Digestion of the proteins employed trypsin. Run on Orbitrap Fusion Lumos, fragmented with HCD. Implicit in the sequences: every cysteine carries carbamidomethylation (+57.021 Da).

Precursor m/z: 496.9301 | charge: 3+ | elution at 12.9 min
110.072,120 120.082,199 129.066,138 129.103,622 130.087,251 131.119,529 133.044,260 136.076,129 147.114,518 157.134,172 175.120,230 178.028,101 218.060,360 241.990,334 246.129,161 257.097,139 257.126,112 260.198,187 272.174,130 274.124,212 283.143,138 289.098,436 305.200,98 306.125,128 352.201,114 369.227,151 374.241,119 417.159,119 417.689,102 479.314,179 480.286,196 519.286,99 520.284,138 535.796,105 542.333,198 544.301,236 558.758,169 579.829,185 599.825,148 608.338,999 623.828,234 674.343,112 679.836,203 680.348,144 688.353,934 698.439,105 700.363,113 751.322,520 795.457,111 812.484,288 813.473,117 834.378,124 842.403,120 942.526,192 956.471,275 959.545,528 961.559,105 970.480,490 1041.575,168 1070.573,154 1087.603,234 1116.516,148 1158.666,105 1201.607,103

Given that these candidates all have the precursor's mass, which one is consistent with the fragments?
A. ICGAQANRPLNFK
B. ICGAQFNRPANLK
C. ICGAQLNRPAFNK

The answer is B, ICGAQFNRPANLK.

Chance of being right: 0.99
Fragment ions: y11++ 608.34 | y12++ 688.35 | y1-H2O 129.10 | y8 959.55 | y1 147.11 | int(CGA) 289.10 | int(CG) 218.06 | y7 812.48 | Imm-C(cam) 133.04 | y1-NH3 130.09 | y9++ 544.30 | y9 1087.60 | b2 274.12 | y12-NH3++ 679.84 | Imm-F 120.08 | y5 542.33 | y8++ 480.29 | y8-NH3 942.53 | y2 260.20 | y10++ 579.83 | a2 246.13 | y9-NH3 1070.57 | y11-NH3++ 599.83 | int(GA) 129.07 | int(PAN) 283.14 | int(CGAQ) 417.16 | y3 374.24 | int(GAQ) 257.13 | y7-NH3 795.46 | y9-NH3++ 535.80 | y10 1158.67 | y6 698.44